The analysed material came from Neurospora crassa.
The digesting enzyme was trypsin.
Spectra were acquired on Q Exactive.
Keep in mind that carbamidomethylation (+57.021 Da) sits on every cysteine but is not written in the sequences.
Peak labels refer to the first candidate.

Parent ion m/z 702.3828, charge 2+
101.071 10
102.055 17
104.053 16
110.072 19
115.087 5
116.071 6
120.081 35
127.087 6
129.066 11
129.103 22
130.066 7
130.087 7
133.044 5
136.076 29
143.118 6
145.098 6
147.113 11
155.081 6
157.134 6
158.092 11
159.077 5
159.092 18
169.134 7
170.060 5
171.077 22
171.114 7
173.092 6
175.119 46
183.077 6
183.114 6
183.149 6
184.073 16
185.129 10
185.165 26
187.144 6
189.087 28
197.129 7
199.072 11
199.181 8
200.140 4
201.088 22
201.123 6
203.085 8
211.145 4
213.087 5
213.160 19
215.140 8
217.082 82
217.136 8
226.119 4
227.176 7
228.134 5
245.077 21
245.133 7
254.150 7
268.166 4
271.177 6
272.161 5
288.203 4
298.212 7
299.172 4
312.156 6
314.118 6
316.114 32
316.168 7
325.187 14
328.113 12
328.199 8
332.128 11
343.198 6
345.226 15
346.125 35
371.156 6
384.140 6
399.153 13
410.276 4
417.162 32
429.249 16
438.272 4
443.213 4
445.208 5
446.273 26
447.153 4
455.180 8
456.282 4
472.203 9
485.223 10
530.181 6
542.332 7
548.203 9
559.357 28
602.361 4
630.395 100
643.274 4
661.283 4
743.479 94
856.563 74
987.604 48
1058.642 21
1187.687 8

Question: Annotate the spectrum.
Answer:
y1: 175.12
y2: 288.20
y3: 345.23
y4: 446.27
y5: 559.36
y6: 630.40
y7: 743.48
y8: 856.56
y9: 987.60
y10: 1058.64
y11: 1187.69
b2: 217.08
b3: 346.13
b4: 417.16
b5: 548.20
b6: 661.28
y1-NH3: 158.09
y2-NH3: 271.18
y3-NH3: 328.20
y4-NH3: 429.25
y5-NH3: 542.33
b2-H2O: 199.07
b3-H2O: 328.11
b4-H2O: 399.15
b6-H2O: 643.27
a2: 189.09
internal-GL-CO: 143.12
internal-IA-CO: 157.13
internal-TG: 159.08
internal-GL: 171.11
internal-EA-CO: 173.09
internal-EA-H2O: 183.08
internal-IA: 185.13
internal-LT-CO: 187.14
internal-LT-H2O: 197.13
internal-LI-CO: 199.18
internal-EA: 201.09
internal-AM: 203.09
internal-LT: 215.14
internal-ML-CO: 217.14
internal-LI: 227.18
internal-DE: 245.08
internal-ML: 245.13
internal-LTG-H2O: 254.15
internal-LTG: 272.16
internal-LIA: 298.21
internal-EAM-H2O: 314.12
internal-DEA: 316.11
internal-AML: 316.17
internal-EAM: 332.13
internal-ALTG: 343.20
internal-DEAM: 447.15
E immonium: 102.06
M immonium: 104.05

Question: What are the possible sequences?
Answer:
1. TDEAMLIALTGLR [0.99]